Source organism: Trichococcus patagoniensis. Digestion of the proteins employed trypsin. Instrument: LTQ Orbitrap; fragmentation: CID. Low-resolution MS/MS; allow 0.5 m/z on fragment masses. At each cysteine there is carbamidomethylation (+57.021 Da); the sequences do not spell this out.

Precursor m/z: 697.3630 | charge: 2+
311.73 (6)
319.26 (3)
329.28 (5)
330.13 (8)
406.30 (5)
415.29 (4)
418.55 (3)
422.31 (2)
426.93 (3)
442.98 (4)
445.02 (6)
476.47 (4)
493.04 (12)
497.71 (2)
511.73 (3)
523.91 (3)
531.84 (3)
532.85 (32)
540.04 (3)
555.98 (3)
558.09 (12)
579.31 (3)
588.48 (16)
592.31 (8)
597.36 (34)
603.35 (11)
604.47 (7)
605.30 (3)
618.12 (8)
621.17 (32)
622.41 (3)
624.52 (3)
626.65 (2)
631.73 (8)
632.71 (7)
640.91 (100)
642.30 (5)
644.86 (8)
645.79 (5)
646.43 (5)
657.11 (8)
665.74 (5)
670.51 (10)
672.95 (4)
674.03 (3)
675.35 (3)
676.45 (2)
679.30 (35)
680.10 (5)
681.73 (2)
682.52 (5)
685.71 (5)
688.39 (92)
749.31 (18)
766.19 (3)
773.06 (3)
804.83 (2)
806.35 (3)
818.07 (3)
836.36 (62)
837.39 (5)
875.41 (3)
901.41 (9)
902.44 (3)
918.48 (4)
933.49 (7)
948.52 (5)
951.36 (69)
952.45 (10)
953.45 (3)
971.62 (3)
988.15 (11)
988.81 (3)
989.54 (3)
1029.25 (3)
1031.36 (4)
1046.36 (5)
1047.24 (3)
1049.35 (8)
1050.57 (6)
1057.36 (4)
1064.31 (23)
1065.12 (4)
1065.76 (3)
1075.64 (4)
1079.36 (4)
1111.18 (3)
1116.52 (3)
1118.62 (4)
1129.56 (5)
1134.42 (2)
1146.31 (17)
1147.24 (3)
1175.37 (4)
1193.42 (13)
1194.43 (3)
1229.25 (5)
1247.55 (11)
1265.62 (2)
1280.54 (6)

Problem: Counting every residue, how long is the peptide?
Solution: It contains 13 residues.

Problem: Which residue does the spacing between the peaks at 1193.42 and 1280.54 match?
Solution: The difference is 87.12, which corresponds to serine (S), residue mass 87.03.

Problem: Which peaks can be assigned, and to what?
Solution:
mz,ion
493.04,y5
621.17,y6
749.31,y7
836.36,y8
951.36,y9
1064.31,y10
532.85,y10^2
1193.42,y11
597.36,y11^2
1280.54,y12
640.91,y12^2
330.13,b3
442.98,b4
558.09,b5
901.41,b8
988.15,b9
1146.31,b11
1247.55,b12
1046.36,y10-H2O
1175.37,y11-H2O
631.73,y12-H2O^2
540.04,b5-H2O
1057.36,b10-H2O
688.39,parent-H2O^2
837.39,y8 M+1
902.44,b8 M+1
952.45,y9 M+1
1047.24,y10-H2O M+1
1065.12,y10 M+1
1147.24,b11 M+1
1194.43,y11 M+1

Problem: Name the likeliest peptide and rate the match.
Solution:
  ISELDSKQSSATK: 99%

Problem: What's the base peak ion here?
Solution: m/z 640.91 is assigned as y12^2, that is, the last 12 residues (SELDSKQSSATK), charge 2+.

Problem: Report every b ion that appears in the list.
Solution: b3, b4, b5, b8, b9, b11 and b12.

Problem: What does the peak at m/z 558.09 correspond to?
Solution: The ion b5 gives the peak at m/z 558.09; it corresponds to the first 5 residues (ISELD), charge 1+.